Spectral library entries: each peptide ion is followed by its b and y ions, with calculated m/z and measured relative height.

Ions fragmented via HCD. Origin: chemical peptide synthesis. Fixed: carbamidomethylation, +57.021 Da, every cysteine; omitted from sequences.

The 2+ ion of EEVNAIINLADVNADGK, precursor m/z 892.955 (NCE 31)
147.113 ... 4.00 y1
204.134 ... 18.01 y2
259.092 ... 54.98 b2
319.161 ... 18.01 y3
358.161 ... 17.00 b3
390.198 ... 18.99 y4
472.204 ... 8.00 b4
504.241 ... 58.98 y5
543.241 ... 54.00 b5
603.310 ... 34.01 y6
656.325 ... 13.00 b6
718.337 ... 35.01 y7
769.409 ... 4.00 b7
789.374 ... 50.00 y8
902.458 ... 26.00 y9
1016.501 ... 79.98 y10
1129.585 ... 100.00 y11
1242.669 ... 35.01 y12
1313.706 ... 11.00 y13
1427.749 ... 14.00 y14

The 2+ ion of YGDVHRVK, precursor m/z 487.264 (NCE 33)
147.113 ... 25.00 y1
221.092 ... 23.00 b2
246.181 ... 6.00 y2
270.174 ... 23.00 y4^2
319.708 ... 42.99 y5^2
336.119 ... 68.02 b3
364.677 ... 14.00 b6^2
377.222 ... 24.00 y6^2
402.282 ... 35.01 y3
405.733 ... 79.00 y7^2
414.212 ... 6.00 b7^2
435.187 ... 2.00 b4
539.341 ... 100.00 y4
572.246 ... 6.00 b5
638.410 ... 52.00 y5
728.347 ... 18.01 b6
753.437 ... 36.01 y6
810.458 ... 74.02 y7
827.416 ... 6.00 b7

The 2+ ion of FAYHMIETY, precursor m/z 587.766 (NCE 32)
182.081 ... 100.00 y1
219.113 ... 10.00 b2
283.129 ... 58.98 y2
325.641 ... 2.00 b5^2
382.183 ... 8.00 b6^2
446.705 ... 2.00 b7^2
497.229 ... 1.00 b8^2
519.235 ... 36.01 b4
650.276 ... 56.98 b5
763.360 ... 29.00 b6
892.402 ... 26.00 b7
956.418 ... 1.00 y7
993.450 ... 4.00 b8

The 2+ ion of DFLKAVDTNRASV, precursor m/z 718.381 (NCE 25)
263.103 ... 100.00 b2
376.187 ... 50.00 b3
530.791 ... 100.00 y10^2
575.319 ... 50.00 b5
587.333 ... 75.00 y11^2
616.325 ... 25.00 b11^2
647.347 ... 75.00 y6
659.841 ... 50.00 b12^2
660.867 ... 75.00 y12^2
674.387 ... 25.00 b6
762.374 ... 50.00 y7
789.414 ... 25.00 b7
861.442 ... 50.00 y8
932.480 ... 100.00 y9

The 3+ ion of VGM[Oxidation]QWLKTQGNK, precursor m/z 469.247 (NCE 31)
131.081 ... 9.00 y2^2
147.113 ... 15.00 y1
157.097 ... 11.00 b2
261.156 ... 4.00 y2
304.133 ... 3.00 b3
318.177 ... 8.00 y3
338.193 ... 5.00 y6^2
394.735 ... 4.00 y7^2
432.191 ... 1.00 b4
446.236 ... 5.00 y4
487.775 ... 8.00 y8^2
547.283 ... 20.00 y5
551.804 ... 13.00 y9^2
618.270 ... 2.00 b5
625.322 ... 21.00 y10^2
653.832 ... 100.00 y11^2
675.378 ... 16.00 y6
731.354 ... 1.00 b6
788.462 ... 11.00 y7
974.542 ... 9.00 y8
1102.600 ... 3.00 y9

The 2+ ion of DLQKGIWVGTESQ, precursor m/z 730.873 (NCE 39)
147.076 ... 100.00 y1
229.118 ... 26.00 b2
234.108 ... 99.02 y2
363.151 ... 4.00 y3
421.232 ... 3.00 b7^2
464.199 ... 1.00 y4
499.277 ... 1.00 b9^2
521.220 ... 4.00 y5
542.293 ... 29.00 b5
620.289 ... 3.00 y6
655.377 ... 20.00 b6
841.457 ... 12.00 b7
940.525 ... 5.00 b8
997.547 ... 2.00 b9

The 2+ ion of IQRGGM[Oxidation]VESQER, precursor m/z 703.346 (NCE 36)
175.119 ... 100.00 y1
242.150 ... 20.00 b2
398.251 ... 39.99 b3
519.252 ... 60.01 y4
648.295 ... 20.00 y5
747.363 ... 20.00 y6
887.440 ... 39.99 b8

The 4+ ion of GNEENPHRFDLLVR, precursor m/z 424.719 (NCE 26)
172.072 ... 16.00 b2
175.119 ... 8.00 y1
194.139 ... 2.00 y3^2
274.187 ... 29.00 y2
352.542 ... 6.00 y8^3
384.893 ... 46.00 y9^3
387.271 ... 13.00 y3
422.907 ... 21.00 y10^3
459.780 ... 24.00 y7^2
465.921 ... 9.00 y11^3
500.355 ... 18.99 y4
508.935 ... 17.00 y12^3
528.309 ... 25.00 y8^2
576.835 ... 100.00 y9^2
615.382 ... 5.00 y5
633.857 ... 33.01 y10^2
698.378 ... 7.00 y11^2
762.451 ... 5.00 y6

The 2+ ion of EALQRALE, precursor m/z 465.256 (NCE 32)
148.060 ... 64.01 y1
201.087 ... 28.00 b2
261.145 ... 15.00 y2
299.669 ... 5.00 b5^2
314.171 ... 1.00 b3
365.216 ... 6.00 y6^2
488.283 ... 58.98 y4
598.331 ... 24.00 b5
616.341 ... 100.00 y5
669.368 ... 15.00 b6
729.425 ... 81.98 y6
782.452 ... 8.00 b7
800.462 ... 18.99 y7

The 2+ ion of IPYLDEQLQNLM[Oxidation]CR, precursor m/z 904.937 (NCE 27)
175.119 ... 5.40 y1
211.144 ... 21.62 b2
335.150 ... 10.81 y2
374.207 ... 37.84 b3
482.185 ... 17.57 y3
487.292 ... 12.16 b4
595.269 ... 10.81 y4
602.318 ... 17.57 b5
709.312 ... 29.74 y5
718.337 ... 4.05 y11^2
731.361 ... 9.46 b6
799.869 ... 5.40 y12^2
837.371 ... 37.84 y6
848.395 ... 100.00 y13^2
859.420 ... 21.62 b7
950.455 ... 29.74 y7
972.504 ... 9.46 b8
1078.513 ... 20.28 y8
1100.562 ... 6.76 b9
1207.556 ... 17.57 y9
1214.605 ... 5.40 b10
1322.583 ... 37.84 y10
1327.689 ... 4.05 b11
1435.667 ... 22.97 y11
1474.725 ... 1.35 b12
1598.730 ... 18.92 y12
1695.783 ... 2.70 y13